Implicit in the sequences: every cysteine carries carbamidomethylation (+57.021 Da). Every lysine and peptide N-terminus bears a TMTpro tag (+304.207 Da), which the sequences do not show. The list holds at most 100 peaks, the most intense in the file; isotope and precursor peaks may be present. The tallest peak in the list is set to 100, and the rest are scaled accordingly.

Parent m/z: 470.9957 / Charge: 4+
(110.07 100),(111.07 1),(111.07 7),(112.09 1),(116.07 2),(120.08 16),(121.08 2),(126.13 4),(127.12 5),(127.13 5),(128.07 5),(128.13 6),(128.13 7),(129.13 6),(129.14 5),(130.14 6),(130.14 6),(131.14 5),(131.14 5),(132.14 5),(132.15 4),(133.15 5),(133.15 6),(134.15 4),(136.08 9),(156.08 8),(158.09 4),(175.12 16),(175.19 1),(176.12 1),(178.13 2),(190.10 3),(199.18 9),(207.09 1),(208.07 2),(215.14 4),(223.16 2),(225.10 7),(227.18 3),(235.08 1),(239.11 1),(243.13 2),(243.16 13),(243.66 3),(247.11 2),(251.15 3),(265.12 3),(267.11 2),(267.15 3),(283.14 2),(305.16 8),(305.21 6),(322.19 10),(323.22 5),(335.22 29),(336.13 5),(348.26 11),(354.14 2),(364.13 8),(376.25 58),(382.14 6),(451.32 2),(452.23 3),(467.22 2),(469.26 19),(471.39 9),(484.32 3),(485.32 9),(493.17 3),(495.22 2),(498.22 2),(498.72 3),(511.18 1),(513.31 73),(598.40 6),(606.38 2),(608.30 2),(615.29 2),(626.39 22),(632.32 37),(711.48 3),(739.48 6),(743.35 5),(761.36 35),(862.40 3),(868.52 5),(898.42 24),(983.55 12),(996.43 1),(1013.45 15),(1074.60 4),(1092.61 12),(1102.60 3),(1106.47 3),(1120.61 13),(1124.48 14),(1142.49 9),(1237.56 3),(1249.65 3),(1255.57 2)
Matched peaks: y(1) +R 175.12, y(2) +F 322.19, y(3) +F 469.26, y(4) +Y 632.32, y(5) +E 761.36, y(6) +H 898.42, y(7) +N[Deamidated] 1013.45, y(8) +E 1142.49, y(9) +I 1255.57, b(1) +A 376.25, b(2) +H 513.31, b(3) +L 626.39, b(4) +I 739.48, b(5) +E 868.52, b(6) +N[Deamidated] 983.55, b(7) +H 1120.61, b(8) +E 1249.65, y(1)-NH3 158.09, y(2)-NH3 305.16, y(3)-NH3 452.23, y(4)-NH3 615.29, y(5)-H2O 743.35, y(7)-NH3 996.43, y(7)-H2O^2 498.22, y(8)-H2O 1124.48, y(9)-H2O 1237.56, b(7)-H2O 1102.60, a(1) 348.26, a(2) 485.32, a(3) 598.40, a(4) 711.48, a(7) 1092.61, internal LI-CO 199.18, internal IE-CO 215.14, internal HL-CO 223.16, internal LI 227.18, internal HE-CO 239.11, internal IE 243.13, internal HL 251.15, internal HE 267.11, internal EN[Deamidated]H-H2O 364.13, internal EN[Deamidated]H 382.14, internal IEN[Deamidated]H 495.22, internal EN[Deamidated]HE 511.18, H immonium 110.07, R-NH3 immonium 112.09, F immonium 120.08, Y immonium 136.08, intact tag 305.21, reporter ion 126.13, reporter ion 127.12, reporter ion 127.13, reporter ion 128.13, reporter ion 128.13, reporter ion 129.13, reporter ion 129.14, reporter ion 130.14, reporter ion 130.14, reporter ion 131.14, reporter ion 131.14, reporter ion 132.14, reporter ion 132.15, reporter ion 133.15, reporter ion 133.15, reporter ion 134.15, H immonium iso1 111.07, F immonium iso1 121.08, y(1) iso1 176.12, y(7)-H2O^2 iso1 498.72
Suggested sequence: AHLIEN[Deamidated]HEYFFR, 0.99
PTMs: deamidation on N6
Calculated mass: 1879.9542 Da
Error: -0.3 ppm
Bond coverage: 11 of 11
Organism: Python bivittatus
Residues the ladder does not order: none

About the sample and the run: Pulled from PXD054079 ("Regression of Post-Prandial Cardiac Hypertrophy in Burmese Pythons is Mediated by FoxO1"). Biological source: Python bivittatus. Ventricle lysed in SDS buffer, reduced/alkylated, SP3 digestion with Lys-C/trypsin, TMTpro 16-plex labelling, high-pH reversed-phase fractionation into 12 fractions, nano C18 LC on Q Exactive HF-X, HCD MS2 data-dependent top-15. The sample: material: heart ventricle tissue; mixed: pooled feeding timepoints (TMT multiplex). Proteolysis was carried out with trypsin. The instrument was Q Exactive HF-X. Multiply charged fragments may be listed at their singly charged m/z, since the data were charge-deconvoluted.